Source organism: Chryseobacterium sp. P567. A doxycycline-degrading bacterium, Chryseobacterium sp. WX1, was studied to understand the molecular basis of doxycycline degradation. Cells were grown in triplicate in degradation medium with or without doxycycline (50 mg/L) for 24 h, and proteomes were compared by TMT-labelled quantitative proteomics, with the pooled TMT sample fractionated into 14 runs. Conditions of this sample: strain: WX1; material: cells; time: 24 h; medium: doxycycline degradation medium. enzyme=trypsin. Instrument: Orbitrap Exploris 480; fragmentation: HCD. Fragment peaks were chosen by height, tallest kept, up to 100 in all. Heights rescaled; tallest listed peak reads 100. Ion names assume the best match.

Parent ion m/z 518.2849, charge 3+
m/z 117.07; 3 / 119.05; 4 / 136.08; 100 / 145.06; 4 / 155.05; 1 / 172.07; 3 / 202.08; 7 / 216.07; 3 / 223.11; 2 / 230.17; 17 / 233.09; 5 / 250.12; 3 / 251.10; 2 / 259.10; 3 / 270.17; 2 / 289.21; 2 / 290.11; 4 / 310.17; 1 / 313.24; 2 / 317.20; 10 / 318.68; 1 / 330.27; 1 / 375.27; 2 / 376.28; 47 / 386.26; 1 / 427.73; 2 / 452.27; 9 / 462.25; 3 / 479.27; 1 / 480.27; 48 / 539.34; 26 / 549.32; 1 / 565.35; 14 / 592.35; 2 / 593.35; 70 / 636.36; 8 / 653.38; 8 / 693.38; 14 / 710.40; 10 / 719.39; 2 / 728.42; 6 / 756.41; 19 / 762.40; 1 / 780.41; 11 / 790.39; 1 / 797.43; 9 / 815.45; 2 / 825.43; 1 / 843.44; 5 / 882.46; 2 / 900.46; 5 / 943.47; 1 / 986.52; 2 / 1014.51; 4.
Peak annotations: 376.28 y1 +K[+229.1629] | 539.34 y2 +Y | 270.17 y2^2+ | 653.38 y3 +N | 710.40 y4 +G | 797.43 y5 +S | 317.20 b1 +[+229.1629]-S | 480.27 b2 +Y | 593.35 b3 +L | 756.41 b4 +Y | 843.44 b5 +S | 900.46 b6 +G | 1014.51 b7 +N | 636.36 y3-17 | 318.68 y3-17^2+ | 693.38 y4-17 | 780.41 y5-17 | 943.47 y6-17 | 462.25 b2-18 | 825.43 b5-18 | 882.46 b6-18 | 289.21 a1 | 452.27 a2 | 565.35 a3 | 728.42 a4 | 815.45 a5 | 986.52 a7 | 117.07 int. SG-28 | 145.06 int. SG | 172.07 int. GN | 223.11 int. YS-28 | 233.09 int. YS-18 | 251.10 int. YS | 259.10 int. SGN | 136.08 immonium Y | 230.17 whole tag
Peptide call: [+229.1629]-SYLYSGNYK[+229.1629] (99%)
Modifications: a TMT 6/10/11-plex tag on the N-terminus and a TMT 6/10/11-plex tag on K9
Precursor mass error: -0.7 ppm
Bonds covered: 8 of 8
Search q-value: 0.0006
Residues the ladder does not order: none